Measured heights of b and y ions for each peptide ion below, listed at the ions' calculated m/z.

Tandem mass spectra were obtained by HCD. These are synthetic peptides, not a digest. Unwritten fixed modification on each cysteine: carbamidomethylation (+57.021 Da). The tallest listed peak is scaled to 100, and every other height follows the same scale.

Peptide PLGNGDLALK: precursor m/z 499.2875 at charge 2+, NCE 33
147.113 | 26 y1
211.144 | 29 b2
260.197 | 14 y2
268.166 | 9 b3
331.234 | 12 y3
382.208 | 4 b4
444.318 | 18 y4
450.761 | 2 y9(2+)
554.257 | 10 b6
559.345 | 2 y5
616.366 | 10 y6
667.341 | 5 b7
730.409 | 9 y7
738.378 | 6 b8
787.431 | 100 y8
851.462 | 1 b9
900.515 | 51 y9

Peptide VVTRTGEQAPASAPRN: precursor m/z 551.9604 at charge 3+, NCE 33
133.061 | 6 y1
193.611 | 1 y3(2+)
199.144 | 15 b2
289.162 | 1 y2
308.164 | 1 y6(2+)
356.690 | 65 y7(2+)
372.206 | 3 b7(2+)
386.215 | 14 y3
392.209 | 3 y8(2+)
436.235 | 12 b8(2+)
456.293 | 2 b4
457.252 | 10 y4
471.754 | 8 b9(2+)
520.280 | 1 b10(2+)
544.284 | 44 y5
557.341 | 1 b5
599.315 | 1 b12(2+)
614.362 | 2 b6
615.321 | 31 y6
677.845 | 1 y13(2+)
712.374 | 100 y7
728.369 | 25 y14(2+)
743.405 | 22 b7
777.903 | 5 y15(2+)
783.411 | 6 y8
871.463 | 23 b8
942.500 | 41 b9

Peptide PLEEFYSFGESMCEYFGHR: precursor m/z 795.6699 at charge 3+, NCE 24
175.119 | 30 y1
211.144 | 100 b2
312.178 | 8 y2
340.187 | 46 b3
369.199 | 38 y3
469.229 | 41 b4
484.706 | 22 y7(2+)
516.268 | 31 y4
550.226 | 16 y8(2+)
593.742 | 21 y9(2+)
616.298 | 38 b5
679.331 | 36 y5
686.774 | 17 y11(2+)
760.308 | 13 y12(2+)
779.361 | 37 b6
803.824 | 42 y13(2+)
808.374 | 25 y6
866.393 | 18 b7
885.356 | 42 y14(2+)
958.890 | 32 y15(2+)
968.404 | 33 y7
1023.411 | 43 y16(2+)
1087.933 | 81 y17(2+)
1144.475 | 21 y18(2+)
1372.541 | 15 y11

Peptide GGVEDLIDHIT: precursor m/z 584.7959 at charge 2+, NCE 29
115.050 | 5 b2
120.066 | 19 y1
214.119 | 100 b3
233.150 | 8 y2
299.663 | 1 y5(2+)
343.161 | 33 b4
356.205 | 3 y6(2+)
370.208 | 36 y3
413.719 | 1 y7(2+)
458.188 | 22 b5
468.725 | 8 b9(2+)
478.240 | 5 y8(2+)
485.235 | 70 y4
525.267 | 8 b10(2+)
527.774 | 8 y9(2+)
556.285 | 1 y10(2+)
571.272 | 20 b6
598.320 | 65 y5
684.356 | 4 b7
711.404 | 33 y6
799.383 | 1 b8
826.430 | 71 y7
936.442 | 16 b9
955.473 | 72 y8
1049.526 | 6 b10
1054.542 | 2 y9

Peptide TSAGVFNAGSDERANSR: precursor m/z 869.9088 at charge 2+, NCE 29
175.119 | 19 y1
262.151 | 6 y2
317.146 | 19 b4
376.194 | 8 y3
416.214 | 12 b5
447.231 | 15 y4
531.750 | 8 y10(2+)
588.771 | 7 y11(2+)
603.332 | 20 y5
662.305 | 12 y12(2+)
711.840 | 8 y13(2+)
732.375 | 100 y6
740.350 | 16 y14(2+)
748.362 | 11 b8
775.869 | 27 y15(2+)
805.384 | 21 b9
819.385 | 18 y16(2+)
847.402 | 10 y7
1007.443 | 25 b11
1062.492 | 6 y10
1292.587 | 7 b13
1323.604 | 8 y12
1564.699 | 9 b16

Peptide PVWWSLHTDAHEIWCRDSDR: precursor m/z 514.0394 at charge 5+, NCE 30
175.119 | 44 y1
197.128 | 43 b2
377.178 | 22 y3
383.208 | 13 b3
404.672 | 10 y6(2+)
444.216 | 4 b11(3+)
458.539 | 23 y10(3+)
482.218 | 56 y11(3+)
487.230 | 5 b12(3+)
497.712 | 53 y7(2+)
520.560 | 5 y12(3+)
554.243 | 98 y13(3+)
554.254 | 98 y8(2+)
561.772 | 12 b9(2+)
597.291 | 4 b10(2+)
599.929 | 89 y14(3+)
618.775 | 100 y9(2+)
637.624 | 17 y15(3+)
656.319 | 4 b5
666.634 | 69 y16(3+)
687.304 | 26 y10(2+)
722.823 | 25 y11(2+)
728.661 | 90 y17(3+)
780.336 | 36 y12(2+)
790.687 | 14 y18(3+)
830.860 | 78 y13(2+)
899.390 | 32 y14(2+)
955.932 | 5 y15(2+)
999.448 | 11 y16(2+)

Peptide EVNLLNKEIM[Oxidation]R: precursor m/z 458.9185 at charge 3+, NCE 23
175.119 | 1 y1
218.123 | 1 y3(2+)
229.118 | 9 b2
322.154 | 8 y2
343.161 | 1 b3
346.692 | 7 y5(2+)
403.713 | 41 y6(2+)
435.238 | 10 y3
456.245 | 1 b4
460.255 | 100 y7(2+)
516.797 | 30 y8(2+)
564.281 | 8 y4
573.819 | 65 y9(2+)
623.353 | 4 y10(2+)
692.376 | 2 y5
806.419 | 1 y6
919.503 | 1 y7

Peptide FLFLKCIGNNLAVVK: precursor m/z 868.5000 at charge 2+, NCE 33
147.113 | 38 y1
246.181 | 38 y2
261.160 | 100 b2
345.250 | 10 y3
408.228 | 72 b3
416.287 | 15 y4
604.318 | 28 b10(2+)
608.348 | 25 y11(2+)
660.860 | 17 b11(2+)
664.890 | 12 y12(2+)
795.447 | 14 b14(2+)
809.438 | 10 b6
814.478 | 32 y8
922.522 | 14 b7
927.562 | 18 y9
1087.593 | 65 y10
1215.688 | 34 y11
1328.772 | 22 y12
1475.840 | 13 y13

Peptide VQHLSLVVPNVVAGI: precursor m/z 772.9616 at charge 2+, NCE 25
132.102 | 5 y1
189.123 | 9 y2
228.134 | 3 b2
260.160 | 15 y3
359.229 | 11 y4
365.193 | 2 b3
438.769 | 1 b8(2+)
458.297 | 1 y5
478.277 | 5 b4
487.295 | 2 b9(2+)
544.317 | 36 b10(2+)
565.309 | 4 b5
572.340 | 1 y6
593.851 | 100 b11(2+)
643.385 | 30 b12(2+)
669.393 | 48 y7
678.393 | 9 b6
678.904 | 15 b13(2+)
707.414 | 8 b14(2+)
768.461 | 9 y8
777.462 | 32 b7
867.530 | 1 y9
876.530 | 81 b8
973.583 | 1 b9
980.614 | 1 y10
1087.626 | 8 b10
1186.694 | 14 b11
1285.763 | 9 b12
1317.789 | 1 y13
1356.800 | 1 b13
1413.821 | 1 b14